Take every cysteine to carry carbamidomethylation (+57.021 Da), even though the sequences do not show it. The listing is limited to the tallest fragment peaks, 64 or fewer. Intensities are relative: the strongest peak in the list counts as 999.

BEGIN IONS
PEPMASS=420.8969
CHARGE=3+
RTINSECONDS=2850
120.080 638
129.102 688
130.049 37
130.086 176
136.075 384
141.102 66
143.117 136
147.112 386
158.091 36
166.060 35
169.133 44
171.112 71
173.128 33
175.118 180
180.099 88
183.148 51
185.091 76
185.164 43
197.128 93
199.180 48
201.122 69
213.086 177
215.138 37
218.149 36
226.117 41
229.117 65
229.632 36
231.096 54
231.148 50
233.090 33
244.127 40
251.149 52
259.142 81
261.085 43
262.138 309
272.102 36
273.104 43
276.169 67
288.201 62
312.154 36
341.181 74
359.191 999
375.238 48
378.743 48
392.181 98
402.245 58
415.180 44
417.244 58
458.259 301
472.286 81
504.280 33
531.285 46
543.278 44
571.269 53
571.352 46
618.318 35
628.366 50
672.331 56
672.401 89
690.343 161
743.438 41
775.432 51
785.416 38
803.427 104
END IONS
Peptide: FKVEEGIVPDK - very strong, 99%
Theoretical neutral mass: 1259.6762 Da
Bonds covered: 9 of 10
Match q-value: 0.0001
Protein match: Titin (Ttn, A2ASS6)
Residues the ladder does not order: F1-K2
Ion assignments:
120.08 Imm-F
129.10 y1-H2O
130.09 y1-NH3
143.12 int GI-CO
147.11 y1
169.13 int VP-CO
171.11 int GI
180.10 y3++
185.09 int PD-CO
197.13 int VP
201.12 int VE-CO
213.09 int PD
229.12 int VE
229.63 y4++
244.13 y2-H2O
259.14 b2-NH3
262.14 y2
276.17 b2
312.15 int VPD
341.18 y3-H2O
359.19 y3
375.24 b3
415.18 int VEEG
458.26 y4
504.28 b4
628.37 y6
672.33 b6-H2O
690.34 b6
775.43 a7
785.42 b7-H2O
803.43 b7

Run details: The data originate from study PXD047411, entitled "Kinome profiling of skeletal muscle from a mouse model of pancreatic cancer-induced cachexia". Organism of origin: Mus musculus. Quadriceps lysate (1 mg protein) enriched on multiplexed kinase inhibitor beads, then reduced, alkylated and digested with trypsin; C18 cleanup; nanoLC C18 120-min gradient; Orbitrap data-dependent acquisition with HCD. Conditions of this sample: strain: C57BL/6J; material: quadriceps muscle; extract: multiplexed kinase inhibitor bead enrichment. Digestion was done with trypsin. Data were collected with HCD fragmentation on Q Exactive HF.